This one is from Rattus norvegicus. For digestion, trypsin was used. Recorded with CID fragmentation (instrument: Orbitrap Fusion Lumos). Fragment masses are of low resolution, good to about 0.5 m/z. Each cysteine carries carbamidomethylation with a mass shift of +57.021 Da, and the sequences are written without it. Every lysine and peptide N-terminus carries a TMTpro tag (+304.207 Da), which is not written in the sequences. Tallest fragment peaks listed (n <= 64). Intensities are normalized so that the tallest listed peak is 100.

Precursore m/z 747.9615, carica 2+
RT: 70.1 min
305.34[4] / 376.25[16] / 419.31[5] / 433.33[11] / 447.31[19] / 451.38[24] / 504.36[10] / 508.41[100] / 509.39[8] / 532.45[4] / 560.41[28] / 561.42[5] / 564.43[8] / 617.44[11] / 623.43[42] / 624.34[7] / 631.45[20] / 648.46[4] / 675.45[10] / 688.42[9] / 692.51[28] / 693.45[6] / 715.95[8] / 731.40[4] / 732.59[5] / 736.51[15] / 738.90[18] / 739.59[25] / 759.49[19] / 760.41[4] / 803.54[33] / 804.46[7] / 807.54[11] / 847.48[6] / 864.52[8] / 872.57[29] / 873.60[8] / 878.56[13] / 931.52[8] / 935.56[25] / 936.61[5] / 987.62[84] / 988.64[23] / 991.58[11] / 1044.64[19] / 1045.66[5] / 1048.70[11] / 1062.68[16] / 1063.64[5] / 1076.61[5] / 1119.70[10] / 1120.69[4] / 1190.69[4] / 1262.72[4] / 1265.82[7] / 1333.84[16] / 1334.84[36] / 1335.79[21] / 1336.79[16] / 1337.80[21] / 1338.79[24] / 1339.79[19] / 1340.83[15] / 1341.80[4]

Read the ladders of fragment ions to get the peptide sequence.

Precursor m/z 747.9615 at 2+ works out to 1493.908 Da neutral mass.

From the C-terminus, the y series, with water plus one proton (19.018) as its origin:
y1 451.38: +432.36 = K(+304.21)
y2 564.43: +113.05 = L/I
y3 692.51: +128.08 = Q
y4 807.54: +115.03 = D
y5 878.56: +71.02 = A
y6 991.58: +113.02 = L/I
y7 1062.68: +71.10 = A
Remainder from the last y ion to MH+: 432.24 = Q with the terminal +304.21

For the b series, read from the N-terminus and start from a proton (1.007):
b1 433.33: +432.32 = Q with the terminal +304.21
b2 504.36: +71.03 = A
b3 617.44: +113.08 = L/I
b4 688.42: +70.98 = A
b5 803.54: +115.12 = D
b6 931.52: +127.98 = Q
b7 1044.64: +113.12 = L/I
Between the last b ion and the whole peptide (MH+ - H2O): 432.27 = K(+304.21)

We match the spectrum to QALADQLK, calculated mass 1493.906 Da. The ladders do not distinguish L from I.

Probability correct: 99%
Identified fragments: 433.33 [b1] | 451.38 [y1] | 504.36 [b2] | 564.43 [y2] | 617.44 [b3] | 675.45 [y3-NH3] | 688.42 [b4] | 692.51 [y3] | 693.45 [y3 iso1] | 738.90 [precursor-H2O^2+] | 803.54 [b5] | 804.46 [b5 iso1] | 807.54 [y4] | 878.56 [y5] | 931.52 [b6] | 991.58 [y6] | 1044.64 [b7] | 1062.68 [y7] | 1063.64 [y7 iso1]